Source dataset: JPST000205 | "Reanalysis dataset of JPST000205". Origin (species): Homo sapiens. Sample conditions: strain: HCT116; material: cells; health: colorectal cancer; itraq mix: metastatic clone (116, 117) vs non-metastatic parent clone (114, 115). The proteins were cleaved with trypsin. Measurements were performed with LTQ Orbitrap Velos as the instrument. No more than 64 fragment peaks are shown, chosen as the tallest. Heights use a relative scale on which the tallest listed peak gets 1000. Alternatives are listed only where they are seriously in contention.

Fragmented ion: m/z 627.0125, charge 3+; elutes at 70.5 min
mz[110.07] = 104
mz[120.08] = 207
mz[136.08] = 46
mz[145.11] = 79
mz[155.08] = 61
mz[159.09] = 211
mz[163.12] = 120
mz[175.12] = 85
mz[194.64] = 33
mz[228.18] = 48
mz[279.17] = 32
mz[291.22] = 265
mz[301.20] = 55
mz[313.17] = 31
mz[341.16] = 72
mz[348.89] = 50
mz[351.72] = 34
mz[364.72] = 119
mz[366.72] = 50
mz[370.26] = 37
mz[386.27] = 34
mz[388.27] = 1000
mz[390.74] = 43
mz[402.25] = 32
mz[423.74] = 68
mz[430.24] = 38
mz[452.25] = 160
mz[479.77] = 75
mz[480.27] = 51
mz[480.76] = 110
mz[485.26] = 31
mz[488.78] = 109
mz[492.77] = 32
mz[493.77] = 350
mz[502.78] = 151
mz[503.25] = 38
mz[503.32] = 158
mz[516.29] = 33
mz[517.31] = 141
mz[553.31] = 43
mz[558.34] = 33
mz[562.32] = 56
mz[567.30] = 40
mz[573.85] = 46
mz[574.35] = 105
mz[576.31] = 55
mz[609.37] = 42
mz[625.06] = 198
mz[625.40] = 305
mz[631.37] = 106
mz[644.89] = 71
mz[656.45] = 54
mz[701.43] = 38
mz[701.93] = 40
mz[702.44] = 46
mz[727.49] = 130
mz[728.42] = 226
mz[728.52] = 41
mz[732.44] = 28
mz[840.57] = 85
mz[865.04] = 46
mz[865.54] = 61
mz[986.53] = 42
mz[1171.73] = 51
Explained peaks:
120.08,Imm-F
155.08,int(PG)
159.09,Imm-W
194.64,y(2)++
279.17,y(3)-NH3++
291.22,y(1)+
341.16,int(PGW)
364.72,y(5)++
366.72,b(3)++
370.26,y(2)-H2O+
388.27,y(2)+
423.74,b(4)++
452.25,b(5)++
479.77,y(7)-H2O++
488.78,y(7)++
493.77,b(6)-H2O++
502.78,b(6)++
567.30,b(7)-H2O++
574.35,y(3)+
576.31,b(7)++
631.37,y(4)+
728.42,y(5)+
986.53,b(6)-H2O+
Hits: {"[iTRAQ4plex]-K[iTRAQ4plex]WENGTFPGWPK[iTRAQ4plex]": "99%"}
Monoisotopic mass: 1878.0154 Da; Share of listed intensity explained: 56%; Backbone bonds with an ion: 9 of 11; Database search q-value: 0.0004; Organism: Homo sapiens; Residues the ladder does not order: K1-E3